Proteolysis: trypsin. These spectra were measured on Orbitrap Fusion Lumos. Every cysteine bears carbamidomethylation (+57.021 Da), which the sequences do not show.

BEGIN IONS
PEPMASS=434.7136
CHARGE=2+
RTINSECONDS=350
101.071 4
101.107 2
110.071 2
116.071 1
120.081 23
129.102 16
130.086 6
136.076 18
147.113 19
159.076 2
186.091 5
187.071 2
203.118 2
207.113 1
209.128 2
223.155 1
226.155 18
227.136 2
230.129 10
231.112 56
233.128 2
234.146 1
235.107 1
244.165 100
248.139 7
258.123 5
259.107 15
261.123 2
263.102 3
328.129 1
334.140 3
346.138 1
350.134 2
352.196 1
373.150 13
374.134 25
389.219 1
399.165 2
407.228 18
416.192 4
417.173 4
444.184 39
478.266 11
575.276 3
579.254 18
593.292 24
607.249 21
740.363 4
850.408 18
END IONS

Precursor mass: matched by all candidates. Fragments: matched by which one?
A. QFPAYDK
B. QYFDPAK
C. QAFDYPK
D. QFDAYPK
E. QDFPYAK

Answer D: QFDAYPK. How many b and y ions does each candidate match? 3 for A, 2 for B, 4 for C, 6 for D and 3 for E.

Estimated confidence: very high, 99%
Peak annotations: 244.17 y2 | 444.18 b4-H2O | 374.13 b3-NH3 | 593.29 y5 | 120.08 imm. F | 607.25 b5-H2O | 147.11 y1 | 226.16 y2-H2O | 136.08 imm. Y | 407.23 y3 | 129.10 y1-H2O | 259.11 b2-NH3 | 373.15 b3-H2O | 478.27 y4 | 248.14 a2 | 130.09 y1-NH3 | 258.12 b2-H2O | 101.07 a1 | 740.36 y6 | 334.14 internal FDA | 263.10 internal FD | 575.28 y5-H2O | 101.11 imm. K | 159.08 internal DA-CO | 261.12 internal YP | 227.14 y2-NH3 | 187.07 internal DA | 233.13 internal YP-CO | 350.13 internal DAY | 207.11 internal AY-CO | 235.11 internal AY | 389.22 y3-H2O